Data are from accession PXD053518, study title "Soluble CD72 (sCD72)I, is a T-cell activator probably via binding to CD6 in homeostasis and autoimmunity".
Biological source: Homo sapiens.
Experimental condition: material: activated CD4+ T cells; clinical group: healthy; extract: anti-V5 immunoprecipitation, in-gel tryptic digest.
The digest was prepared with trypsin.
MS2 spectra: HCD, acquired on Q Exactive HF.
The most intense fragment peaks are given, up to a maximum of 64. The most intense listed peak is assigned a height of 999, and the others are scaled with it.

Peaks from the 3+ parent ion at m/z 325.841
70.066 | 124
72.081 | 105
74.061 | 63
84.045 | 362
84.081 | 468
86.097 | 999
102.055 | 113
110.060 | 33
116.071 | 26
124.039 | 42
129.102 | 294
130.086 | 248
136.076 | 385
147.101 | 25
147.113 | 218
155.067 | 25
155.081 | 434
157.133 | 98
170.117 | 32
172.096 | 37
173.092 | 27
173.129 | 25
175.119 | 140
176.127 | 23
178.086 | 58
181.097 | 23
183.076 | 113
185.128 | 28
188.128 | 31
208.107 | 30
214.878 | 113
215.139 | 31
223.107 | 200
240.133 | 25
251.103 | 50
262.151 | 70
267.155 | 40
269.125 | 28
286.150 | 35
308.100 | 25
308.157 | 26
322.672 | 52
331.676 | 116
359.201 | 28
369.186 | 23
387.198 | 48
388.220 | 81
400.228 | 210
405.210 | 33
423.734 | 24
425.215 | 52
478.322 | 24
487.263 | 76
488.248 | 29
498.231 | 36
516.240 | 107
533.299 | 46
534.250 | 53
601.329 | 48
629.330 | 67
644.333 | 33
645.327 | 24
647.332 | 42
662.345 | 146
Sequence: EALERTEK - 99%
Theoretical neutral mass: 974.5033 Da | Share of listed intensity explained: 55% | Bonds covered: 5 of 7 | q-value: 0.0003 | Neutral mass: 974.501 Da
Peaks accounted for:
70.066 | 124 none
72.081 | 105 none
74.061 | 63 y1^2+
84.045 | 362 immonium E-H2O
84.081 | 468 immonium K-NH3
86.097 | 999 immonium L/I
102.055 | 113 a1
110.060 | 33 none
116.071 | 26 none
124.039 | 42 none
129.102 | 294 y1-H2O
130.086 | 248 y1-NH3
136.076 | 385 none
147.101 | 25 none
147.113 | 218 y1
155.067 | 25 none
155.081 | 434 none
157.133 | 98 none
170.117 | 32 none
172.096 | 37 none
173.092 | 27 a2
173.129 | 25 none
175.119 | 140 none
176.127 | 23 none
178.086 | 58 none
181.097 | 23 none
183.076 | 113 b2-H2O
185.128 | 28 none
188.128 | 31 none
208.107 | 30 none
214.878 | 113 none
215.139 | 31 none
223.107 | 200 none
240.133 | 25 none
251.103 | 50 none
262.151 | 70 none
267.155 | 40 y4^2+
269.125 | 28 none
286.150 | 35 none
308.100 | 25 none
308.157 | 26 none
322.672 | 52 y5-H2O^2+
331.676 | 116 y5^2+
359.201 | 28 none
369.186 | 23 int ERT-H2O
387.198 | 48 int ERT
388.220 | 81 y6^2+
400.228 | 210 none
405.210 | 33 none
423.734 | 24 y7^2+
425.215 | 52 none
478.322 | 24 none
487.263 | 76 none
488.248 | 29 none
498.231 | 36 none
516.240 | 107 int ERTE
533.299 | 46 y4
534.250 | 53 none
601.329 | 48 none
629.330 | 67 none
644.333 | 33 y5-H2O
645.327 | 24 y5-NH3
647.332 | 42 none
662.345 | 146 y5